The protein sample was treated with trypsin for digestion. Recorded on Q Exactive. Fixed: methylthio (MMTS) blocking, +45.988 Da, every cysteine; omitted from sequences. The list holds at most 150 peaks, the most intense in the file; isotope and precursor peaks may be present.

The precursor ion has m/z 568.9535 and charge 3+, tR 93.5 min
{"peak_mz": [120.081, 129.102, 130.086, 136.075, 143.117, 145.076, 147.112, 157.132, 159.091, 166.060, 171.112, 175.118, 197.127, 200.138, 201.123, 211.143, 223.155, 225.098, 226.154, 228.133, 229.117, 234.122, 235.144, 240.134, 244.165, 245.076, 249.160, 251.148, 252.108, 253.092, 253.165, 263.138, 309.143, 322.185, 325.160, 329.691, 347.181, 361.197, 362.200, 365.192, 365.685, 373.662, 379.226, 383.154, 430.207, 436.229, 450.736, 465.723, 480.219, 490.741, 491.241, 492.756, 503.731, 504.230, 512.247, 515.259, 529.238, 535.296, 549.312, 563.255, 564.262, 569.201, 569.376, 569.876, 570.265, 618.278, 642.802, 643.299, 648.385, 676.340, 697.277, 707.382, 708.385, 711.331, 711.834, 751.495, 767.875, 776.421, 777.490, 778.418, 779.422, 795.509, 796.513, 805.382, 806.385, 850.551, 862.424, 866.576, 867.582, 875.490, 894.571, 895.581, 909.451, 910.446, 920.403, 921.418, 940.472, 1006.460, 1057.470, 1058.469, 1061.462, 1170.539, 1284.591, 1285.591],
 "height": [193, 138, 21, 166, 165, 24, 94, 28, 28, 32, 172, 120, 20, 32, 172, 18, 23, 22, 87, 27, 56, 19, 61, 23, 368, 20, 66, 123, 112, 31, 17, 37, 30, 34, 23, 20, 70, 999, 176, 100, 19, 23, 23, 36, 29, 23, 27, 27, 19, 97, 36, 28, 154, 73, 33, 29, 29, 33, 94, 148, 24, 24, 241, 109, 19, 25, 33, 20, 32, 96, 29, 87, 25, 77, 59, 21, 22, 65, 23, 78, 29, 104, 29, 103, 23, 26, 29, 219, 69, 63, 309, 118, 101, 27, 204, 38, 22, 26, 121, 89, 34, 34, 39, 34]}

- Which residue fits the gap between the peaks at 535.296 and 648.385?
  The observed gap, 113.089, agrees with the residue mass of leucine or isoleucine (L/I), 113.084.

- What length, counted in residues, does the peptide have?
  Residue count: 14.

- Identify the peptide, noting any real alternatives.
  VALHNIHDEISDWR
Estimated confidence: 0.99
Other contenders: none found

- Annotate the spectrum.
  a2 143.117, imm. W 159.091, b2 171.112, y1 175.118, int(ALH) 322.185, y2 361.197, y2 13C 362.200, int(LHN) 365.192, int(ALHN) 436.229, b8^2 450.736, int(NIHD) 480.219, y12^3 512.247, b9^2 515.259, y8^2 529.238, b5 535.296, y4 563.255, y4 13C 564.262, y10^2 642.802, y10^2 13C 643.299, b6 648.385, y5 676.340, y11^2 711.331, y11^2 13C 711.834, y12^2 767.875, y6 805.382, y6 13C 806.385, y7 920.403, y8 1057.470, y8 13C 1058.469, y9 1170.539, y10 1284.591, y10 13C 1285.591